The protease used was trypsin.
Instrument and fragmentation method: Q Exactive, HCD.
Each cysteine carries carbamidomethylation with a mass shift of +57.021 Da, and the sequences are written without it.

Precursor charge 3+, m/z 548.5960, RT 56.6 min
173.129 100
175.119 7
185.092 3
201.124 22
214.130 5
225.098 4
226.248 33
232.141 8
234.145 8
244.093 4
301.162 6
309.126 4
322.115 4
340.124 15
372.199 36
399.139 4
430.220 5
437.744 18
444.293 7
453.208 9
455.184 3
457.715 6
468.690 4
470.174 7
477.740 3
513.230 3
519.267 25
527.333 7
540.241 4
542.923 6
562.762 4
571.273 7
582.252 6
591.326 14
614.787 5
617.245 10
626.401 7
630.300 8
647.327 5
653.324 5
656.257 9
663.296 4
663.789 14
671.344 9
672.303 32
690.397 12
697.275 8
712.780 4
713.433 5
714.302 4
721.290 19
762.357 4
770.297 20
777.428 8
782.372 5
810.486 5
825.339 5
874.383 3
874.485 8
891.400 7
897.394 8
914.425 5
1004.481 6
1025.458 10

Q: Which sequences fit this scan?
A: RGS(+79.97)FQNPSVM(+15.99)AVVR, 0.99

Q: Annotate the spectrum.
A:
y1	175.119
y4	444.293
y5	591.326
y6	690.397
y7	777.428
y8	874.485
y8 2+	437.744
b2	214.130
b5	656.257
b6	770.297
y5-CH4SO	527.333
y6-CH4SO	626.401
y7-CH4SO	713.433
y8-CH4SO	810.486
b4-H3PO4	430.220
b8-H2O 2+	468.690
parent-NH3 3+	542.923